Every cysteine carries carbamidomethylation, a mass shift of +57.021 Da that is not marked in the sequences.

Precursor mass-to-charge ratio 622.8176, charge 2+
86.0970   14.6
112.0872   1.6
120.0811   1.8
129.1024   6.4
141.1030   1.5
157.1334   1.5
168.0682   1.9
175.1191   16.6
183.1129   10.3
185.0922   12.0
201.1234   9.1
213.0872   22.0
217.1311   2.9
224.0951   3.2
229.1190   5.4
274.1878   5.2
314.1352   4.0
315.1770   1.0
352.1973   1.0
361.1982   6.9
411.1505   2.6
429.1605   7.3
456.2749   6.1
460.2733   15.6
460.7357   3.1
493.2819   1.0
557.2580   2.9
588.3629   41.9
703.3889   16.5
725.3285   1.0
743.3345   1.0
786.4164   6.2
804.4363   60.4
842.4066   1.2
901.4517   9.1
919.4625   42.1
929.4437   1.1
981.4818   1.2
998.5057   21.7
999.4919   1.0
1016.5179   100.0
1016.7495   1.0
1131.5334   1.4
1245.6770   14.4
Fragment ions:
- 175.1191: y1 +R
- 274.1878: y2 +V
- 588.3629: y4 +KW
- 703.3889: y5 +D
- 352.1973: y5^2
- 804.4363: y6 +T
- 919.4625: y7 +D
- 1016.5179: y8 +P
- 229.1190: b2 +LD
- 901.4517: y7-18
- 998.5057: y8-18
- 999.4919: y8-17
- 201.1234: a2
- 185.0922: int. DP-28
- 213.0872: int. DP
- 314.1352: int. PDT
- 429.1605: int. DPDT
- 557.2580: int. PDTDK
- 743.3345: int. PDTDKW
- 86.0970: L/I immonium
- 112.0872: R-17 immonium
Sequence: LDPDTDKWVR
Match probability: 99%
Next best: none
Elemental formula: C55H85N15O18
Precursor mass error: +0.8 ppm
Intensity explained: 81%
Cleavages seen: 7 of 9
Taxon: Mus musculus

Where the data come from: Species sampled: Mus musculus. Enzymatic digestion was performed using trypsin. Acquisition was done on Q Exactive HF.